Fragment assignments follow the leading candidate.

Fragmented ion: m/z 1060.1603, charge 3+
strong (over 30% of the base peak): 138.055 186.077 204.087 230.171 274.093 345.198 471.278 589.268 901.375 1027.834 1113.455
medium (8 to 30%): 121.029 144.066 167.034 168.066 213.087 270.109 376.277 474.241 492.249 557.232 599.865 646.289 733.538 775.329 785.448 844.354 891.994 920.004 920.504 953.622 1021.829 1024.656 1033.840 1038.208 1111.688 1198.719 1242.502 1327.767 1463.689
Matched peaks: y(1) +K(tmt) at 376.28, y(2) +K(tmt) at 733.54, y(4) +GY at 953.62, y(5) +A at 1024.66, y(6) +S at 1111.69, y(7) +S at 1198.72, y(7)++ at 599.87, y(8) +E at 1327.77, y(10)++ +LE at 785.45, y(13)++ +GPD at 920.00, b(1) +(tmt)-D at 345.20, b(2) +E at 474.24, b(3) +D at 589.27, b(4) +G at 646.29, b(5) +E at 775.33, b(6)-H3PO4 at 844.35, b(7)-H3PO4 at 901.38, b(9)-H3PO4 at 1113.46, b(10)-H3PO4 at 1242.50, int(GPD) at 270.11, cleaved tag at 230.17, y(13)++ iso1 at 920.50
Peptide: (tmt)-DEDGES(ph)GPDEGPDLEESSAGYK(tmt)K(tmt)
Assignment confidence: 0.99
Calculated mass: 3177.4483 Da
Cleavages seen: 14 of 22
Protein match: Histone deacetylase 5 (Hdac5, Q9Z2V6)
Residues: 595-617
Stretches of unproven order: S6-E10, G11-D13, L14-E15, G20-Y21

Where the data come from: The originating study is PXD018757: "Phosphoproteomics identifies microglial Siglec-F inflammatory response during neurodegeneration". The sample was prepared from Mus musculus. Conditions of this sample: method: TMT labelled, phosphopeptide enrichment, LC-MS/MS. Digest: trypsin. The experiment used HCD for fragmentation.